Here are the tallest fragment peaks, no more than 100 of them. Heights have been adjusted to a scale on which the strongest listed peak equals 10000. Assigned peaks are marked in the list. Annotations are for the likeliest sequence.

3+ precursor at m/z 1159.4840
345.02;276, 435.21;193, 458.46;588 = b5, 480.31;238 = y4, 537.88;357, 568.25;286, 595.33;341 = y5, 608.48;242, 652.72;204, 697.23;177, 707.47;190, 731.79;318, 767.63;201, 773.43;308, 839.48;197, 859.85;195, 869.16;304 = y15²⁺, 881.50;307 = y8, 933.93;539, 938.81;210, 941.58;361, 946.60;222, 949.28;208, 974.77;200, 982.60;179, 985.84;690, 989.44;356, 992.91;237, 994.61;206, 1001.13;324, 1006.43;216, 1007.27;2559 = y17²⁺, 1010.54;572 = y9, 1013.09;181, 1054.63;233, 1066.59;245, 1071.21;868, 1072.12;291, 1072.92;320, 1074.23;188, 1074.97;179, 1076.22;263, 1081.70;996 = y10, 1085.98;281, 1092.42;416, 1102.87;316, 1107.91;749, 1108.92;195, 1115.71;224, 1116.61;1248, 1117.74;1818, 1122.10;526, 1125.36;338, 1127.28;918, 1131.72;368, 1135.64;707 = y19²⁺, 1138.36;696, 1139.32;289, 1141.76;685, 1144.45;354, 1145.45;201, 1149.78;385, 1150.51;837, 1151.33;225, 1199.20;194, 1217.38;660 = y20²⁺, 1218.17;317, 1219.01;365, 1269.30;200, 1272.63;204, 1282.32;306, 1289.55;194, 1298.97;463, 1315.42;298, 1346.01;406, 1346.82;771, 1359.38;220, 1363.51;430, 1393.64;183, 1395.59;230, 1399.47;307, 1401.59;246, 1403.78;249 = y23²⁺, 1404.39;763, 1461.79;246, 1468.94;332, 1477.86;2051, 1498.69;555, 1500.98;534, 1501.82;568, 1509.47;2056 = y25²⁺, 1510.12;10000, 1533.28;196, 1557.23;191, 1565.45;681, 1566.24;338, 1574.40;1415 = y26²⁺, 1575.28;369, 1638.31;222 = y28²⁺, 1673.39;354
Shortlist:
1. LSGAEPDDEEYQEFEEM(ox)LEHAESAQDFASR picked at isotope +1 | 0.45
2. LSGAEPDDEEYQ(deam)EFEEM(ox)LEHAESAQDFASR | 0.15
Measured neutral mass: 3475.430 Da (M+1 peak)

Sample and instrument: The biological material was derived from Homo sapiens. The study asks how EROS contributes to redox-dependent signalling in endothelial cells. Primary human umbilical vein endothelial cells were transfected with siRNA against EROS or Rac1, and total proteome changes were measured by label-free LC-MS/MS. Sample conditions: strain: HUVEC; material: cells. The peptides result from digestion with trypsin. These are CID spectra acquired on LTQ Orbitrap Elite. Fragment tolerance: 0.5 m/z.